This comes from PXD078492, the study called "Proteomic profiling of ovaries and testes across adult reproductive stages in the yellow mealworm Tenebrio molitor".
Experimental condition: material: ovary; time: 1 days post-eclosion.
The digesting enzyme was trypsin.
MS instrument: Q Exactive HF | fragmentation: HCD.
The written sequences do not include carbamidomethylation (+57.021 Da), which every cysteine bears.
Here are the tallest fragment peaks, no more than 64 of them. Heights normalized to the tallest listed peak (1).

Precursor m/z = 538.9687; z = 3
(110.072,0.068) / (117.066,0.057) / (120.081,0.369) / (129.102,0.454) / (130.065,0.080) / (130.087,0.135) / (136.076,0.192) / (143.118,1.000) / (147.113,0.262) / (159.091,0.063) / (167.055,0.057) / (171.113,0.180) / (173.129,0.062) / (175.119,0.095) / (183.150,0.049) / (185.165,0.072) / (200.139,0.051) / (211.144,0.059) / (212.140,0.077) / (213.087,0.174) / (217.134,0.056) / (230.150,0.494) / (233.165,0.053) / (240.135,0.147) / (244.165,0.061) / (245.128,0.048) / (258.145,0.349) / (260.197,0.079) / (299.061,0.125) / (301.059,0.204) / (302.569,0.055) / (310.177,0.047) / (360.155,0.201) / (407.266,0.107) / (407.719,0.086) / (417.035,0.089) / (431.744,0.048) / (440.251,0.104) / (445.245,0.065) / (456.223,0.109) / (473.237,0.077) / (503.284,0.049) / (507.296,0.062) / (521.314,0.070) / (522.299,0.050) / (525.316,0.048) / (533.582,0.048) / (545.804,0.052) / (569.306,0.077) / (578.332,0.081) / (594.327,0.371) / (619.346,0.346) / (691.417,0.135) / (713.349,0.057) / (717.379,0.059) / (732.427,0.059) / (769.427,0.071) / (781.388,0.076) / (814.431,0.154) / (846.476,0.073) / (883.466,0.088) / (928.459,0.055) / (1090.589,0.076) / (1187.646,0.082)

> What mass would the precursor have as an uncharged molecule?
Using (m/z − 1.00728) × 3, the mass is 1613.884 Da.

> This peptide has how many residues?
14 residues in total.

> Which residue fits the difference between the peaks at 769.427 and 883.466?
The peaks are 114.039 apart, matching asparagine (N) with residue mass 114.043.

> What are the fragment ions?
y1 +K at 147.113, y2 +I at 260.197, y3 +F at 407.266, y4 +D at 522.299, y5 +P at 619.346, y5^2 at 310.177, y6 +L at 732.427, y7 +N at 846.476, y9 +PF at 1090.589, y9^2 at 545.804, y10 +P at 1187.646, y10^2 at 594.327, b2 +GI at 171.113, b7 at 769.427, b8 +N at 883.466, y1-H2O at 129.102, y1-NH3 at 130.087, b5-H2O at 507.296, a2 at 143.118, int(LP-CO) at 183.150, int(LP) at 211.144, int(PD) at 213.087, int(PF-CO) at 217.134, int(EK-CO) at 230.150, int(EK-H2O) at 240.135, int(PF) at 245.128, int(EK) at 258.145, int(PDF) at 360.155, int(PPFN) at 456.223, int(LPDF) at 473.237, int(PPFNL) at 569.306, immonium F at 120.081

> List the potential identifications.
#1 GIEKPPFNLPDFIK (prob. 99%)

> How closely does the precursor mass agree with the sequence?
The m/z should be 538.9679 in theory, so the error is +1.6 ppm.

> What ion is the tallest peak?
That's a2 at m/z 143.118, in other words the first 2 residues (GI), charge 1+, minus CO.

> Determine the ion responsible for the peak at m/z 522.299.
m/z 522.299, ion y4, the last 4 residues (DFIK), charge 1+.

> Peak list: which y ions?
y1, y2, y3, y4, y5, y6, y7, y9 and y10.